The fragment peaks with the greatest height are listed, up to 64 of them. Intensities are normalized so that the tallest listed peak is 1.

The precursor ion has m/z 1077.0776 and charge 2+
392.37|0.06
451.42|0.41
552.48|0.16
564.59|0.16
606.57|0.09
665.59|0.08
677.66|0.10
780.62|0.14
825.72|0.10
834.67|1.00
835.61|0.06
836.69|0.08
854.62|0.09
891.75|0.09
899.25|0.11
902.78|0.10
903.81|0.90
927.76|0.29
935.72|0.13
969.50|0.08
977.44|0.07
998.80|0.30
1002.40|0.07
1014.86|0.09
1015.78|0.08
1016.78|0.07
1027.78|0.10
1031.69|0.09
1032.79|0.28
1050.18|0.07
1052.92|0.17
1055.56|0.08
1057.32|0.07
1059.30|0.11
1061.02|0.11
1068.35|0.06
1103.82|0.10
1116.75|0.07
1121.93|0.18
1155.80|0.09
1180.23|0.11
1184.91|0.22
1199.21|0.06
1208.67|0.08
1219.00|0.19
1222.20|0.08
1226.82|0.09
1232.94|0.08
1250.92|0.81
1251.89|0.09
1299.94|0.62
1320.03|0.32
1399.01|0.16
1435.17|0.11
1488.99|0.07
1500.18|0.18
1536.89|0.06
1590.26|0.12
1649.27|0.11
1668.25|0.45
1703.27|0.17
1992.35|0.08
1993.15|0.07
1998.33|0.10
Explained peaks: {"451.42": "y1", "552.48": "y2", "665.59": "y3", "780.62": "y4", "927.76": "y5", "998.80": "y6", "1184.91": "y7", "1299.94": "y8", "1399.01": "y9", "1500.18": "y10", "1668.25": "y12", "834.67": "y12++", "899.25": "y13++", "1027.78": "y16++", "854.62": "b9", "969.50": "b10", "1155.80": "b11", "1226.82": "b12", "1488.99": "b14", "1703.27": "b16", "825.72": "y12-H2O++", "836.69": "b9-H2O", "1208.67": "b12-H2O", "1068.35": "parent-H2O++"}
Best candidate: VSGLEPATVDWAFDLTK(+304.21) (confident, 99%)
Modifications: a TMTpro tag on K17 | Chemical formula: C93[13C]7H154N20[15N]2O30 | Monoisotopic mass: 2152.1377 Da | Mass error: +1.4 ppm | Share of listed intensity explained: 47% | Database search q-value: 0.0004 | Protein match: N-alpha-acetyltransferase 40 (NAA40, Q86UY6) | Organism: Homo sapiens | Order not fixed by the main ion series: S2-L4, P6-A7

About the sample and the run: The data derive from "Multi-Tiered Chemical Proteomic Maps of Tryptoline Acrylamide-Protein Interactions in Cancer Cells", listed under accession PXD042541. Taxonomy: Homo sapiens. Conditions of this sample: strain: Ramos; material: cells. The proteins underwent trypsin digestion. Fragmentation mode: CID. Fragment m/z values are accurate only to about 0.5.